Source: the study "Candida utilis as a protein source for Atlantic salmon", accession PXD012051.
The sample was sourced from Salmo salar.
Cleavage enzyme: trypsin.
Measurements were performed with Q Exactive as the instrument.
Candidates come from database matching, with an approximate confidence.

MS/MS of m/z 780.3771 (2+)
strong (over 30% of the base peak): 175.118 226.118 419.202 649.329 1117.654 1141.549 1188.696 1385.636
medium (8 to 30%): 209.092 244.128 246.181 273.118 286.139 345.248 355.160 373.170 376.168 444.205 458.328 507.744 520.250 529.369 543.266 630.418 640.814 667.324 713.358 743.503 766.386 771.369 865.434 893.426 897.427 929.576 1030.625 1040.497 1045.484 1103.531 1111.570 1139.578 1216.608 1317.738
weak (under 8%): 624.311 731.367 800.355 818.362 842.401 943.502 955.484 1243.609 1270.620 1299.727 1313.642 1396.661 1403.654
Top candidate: FDRPFMVFVMDR (near certain)
Molecular formula: C72H106N18O17S2; Theoretical neutral mass: 1558.7425 Da; Precursor error: -1.8 ppm; Explained intensity: 53%; Backbone bonds with an ion: 9 of 11
What each peak is: y1 at 175.118 | y4 at 520.250 | y5 at 667.324 | y6 at 766.386 | y7 at 897.427 | y9 at 1141.549 | y10 2+ at 649.329 | b3 at 419.202 | b7 at 893.426 | b8 at 1040.497 | b9 at 1139.578 | b10 at 1270.620 | b11 at 1385.636 | y2-NH3 at 273.118 | y10-NH3 2+ at 640.814 | a7 at 865.434 | a9 at 1111.570 | p-H2O 2+ at 771.369 | int. PFM at 376.168
Probable co-eluting peptide: DKEASTWLTALVVK, charge 2, m/z 780.93; its peaks: b2 at 244.128 | y2 at 246.181 | y3 at 345.248 | b3 at 373.170 | b4 at 444.205 | y5 at 529.369 | y6 at 630.418 | y7 at 743.503 | b7 at 818.362 | y8 at 929.576 | y9 at 1030.625 | b10 at 1103.531 | y10 at 1117.654 | y11 at 1188.696 | y12 at 1317.738